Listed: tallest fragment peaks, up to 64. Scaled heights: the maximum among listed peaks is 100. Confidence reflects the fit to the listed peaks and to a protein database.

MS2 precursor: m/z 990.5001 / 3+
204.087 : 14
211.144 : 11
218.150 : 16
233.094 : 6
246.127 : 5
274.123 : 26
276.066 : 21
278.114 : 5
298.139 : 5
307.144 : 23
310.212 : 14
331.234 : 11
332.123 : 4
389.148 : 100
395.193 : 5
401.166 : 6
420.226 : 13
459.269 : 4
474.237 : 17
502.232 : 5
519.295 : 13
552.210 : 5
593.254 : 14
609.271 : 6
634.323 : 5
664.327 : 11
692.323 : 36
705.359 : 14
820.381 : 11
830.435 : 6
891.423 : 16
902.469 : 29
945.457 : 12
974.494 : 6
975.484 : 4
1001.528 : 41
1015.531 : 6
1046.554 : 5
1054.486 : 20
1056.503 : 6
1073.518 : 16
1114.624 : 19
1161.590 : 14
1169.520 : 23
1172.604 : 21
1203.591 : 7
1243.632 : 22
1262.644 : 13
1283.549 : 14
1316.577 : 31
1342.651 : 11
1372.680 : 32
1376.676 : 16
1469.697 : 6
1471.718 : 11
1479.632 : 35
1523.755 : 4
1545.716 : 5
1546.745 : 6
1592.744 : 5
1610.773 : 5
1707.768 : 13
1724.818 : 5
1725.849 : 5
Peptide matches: {"KYDADVPLVLMNSFNTDEDTEKILAK": "high, 99%"}
Mods: none
Cleavages seen: 16 of 25
Protein match: UTP--glucose-1-phosphate uridylyltransferase (DPMN_088447, A0A9D4QXW2)
Position in protein: 152-177
Organism: Dreissena polymorpha
Assignments:
m/z 218.150: y_2+
m/z 331.234: y_3+
m/z 459.269: y_8++
m/z 1046.554: y_9+
m/z 1161.590: y_10+
m/z 1262.644: y_11+
m/z 1376.676: y_12+
m/z 1523.755: y_13+
m/z 1610.773: y_14+
m/z 1724.818: y_15+
m/z 593.254: b_5+
m/z 692.323: b_6+
m/z 395.193: b_7++
m/z 902.469: b_8+
m/z 1001.528: b_9+
m/z 1114.624: b_10+
m/z 1342.651: b_12-NH3+
m/z 664.327: a_6+
m/z 310.212: int(VPL)
m/z 401.166: int(DADV)

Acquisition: Organism(s): Dreissena polymorpha. Cleavage enzyme: trypsin. Instrument used: Q Exactive HF.